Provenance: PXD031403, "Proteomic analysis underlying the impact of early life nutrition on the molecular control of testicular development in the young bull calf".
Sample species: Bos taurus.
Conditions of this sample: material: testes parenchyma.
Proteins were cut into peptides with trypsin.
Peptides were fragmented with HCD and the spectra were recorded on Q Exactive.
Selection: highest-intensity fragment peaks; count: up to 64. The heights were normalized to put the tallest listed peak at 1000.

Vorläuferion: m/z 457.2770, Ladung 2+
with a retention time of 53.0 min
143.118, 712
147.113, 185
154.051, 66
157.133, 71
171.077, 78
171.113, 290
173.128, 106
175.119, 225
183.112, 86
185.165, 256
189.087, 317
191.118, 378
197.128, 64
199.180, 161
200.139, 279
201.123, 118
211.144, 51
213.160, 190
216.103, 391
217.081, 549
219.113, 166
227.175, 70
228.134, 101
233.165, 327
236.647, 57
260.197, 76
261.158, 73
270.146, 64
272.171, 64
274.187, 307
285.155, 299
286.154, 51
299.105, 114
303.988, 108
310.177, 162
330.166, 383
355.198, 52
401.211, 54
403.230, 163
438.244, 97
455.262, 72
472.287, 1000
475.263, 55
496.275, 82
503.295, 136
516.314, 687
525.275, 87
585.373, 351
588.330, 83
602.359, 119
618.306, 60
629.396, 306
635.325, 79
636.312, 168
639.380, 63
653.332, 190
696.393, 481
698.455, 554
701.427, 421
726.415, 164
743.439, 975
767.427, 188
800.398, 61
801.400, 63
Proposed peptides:
  AVNIIEVR	99%
Elemental formula: C40H72N12O12; Calculated monoisotopic mass: 912.5393 Da; Error: +0.2 ppm; Bonds covered: 6 of 7; Stretches of unproven order: A1-V2
Peak annotations: 743.439 y6; 143.118 a2; 516.314 y4; 274.187 y2; 629.396 y5; 285.155 b3; 171.113 b2; 175.119 y1; 726.415 y6-NH3; 403.230 y3
Further peaks fit a co-eluting peptide: SELLPTVR/2 at m/z 457.77, with 217.081 b2; 330.166 b3; 472.287 y4; 585.373 y5; 698.455 y6